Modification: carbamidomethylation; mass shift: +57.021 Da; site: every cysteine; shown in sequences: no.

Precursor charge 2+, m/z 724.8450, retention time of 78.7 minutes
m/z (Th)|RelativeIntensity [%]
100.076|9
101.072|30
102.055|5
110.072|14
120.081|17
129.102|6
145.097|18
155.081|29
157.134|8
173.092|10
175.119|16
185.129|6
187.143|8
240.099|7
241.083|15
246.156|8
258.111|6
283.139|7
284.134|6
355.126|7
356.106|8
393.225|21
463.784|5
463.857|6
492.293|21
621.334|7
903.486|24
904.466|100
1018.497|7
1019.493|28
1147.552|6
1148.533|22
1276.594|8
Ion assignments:
101.072,Imm-Q
102.055,Imm-E
120.081,Imm-F
145.097,a2
155.081,b2-H2O
173.092,b2
175.119,y1
240.099,int QE-H2O
246.156,y2
258.111,int QE
283.139,b3-H2O
393.225,y3
492.293,y4
621.334,y5
904.466,y7
1019.493,y8
1148.533,y9
1276.594,y10
Sequence: ATQEDPWQ[Deamidated]VFAR - secure
Mods: deamidation on Q8
Chemical formula: C65H93N17O21
Backbone bonds with an ion: 9 of 11
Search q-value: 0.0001
Precursor neutral mass: 1447.675 Da
Order not shown by the fragments: A1-T2, P6-W7

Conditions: Sample: Microbacterium sp. Sample conditions: strain: HG3. Digestion of the proteins employed trypsin. Source instrument: Q Exactive HF.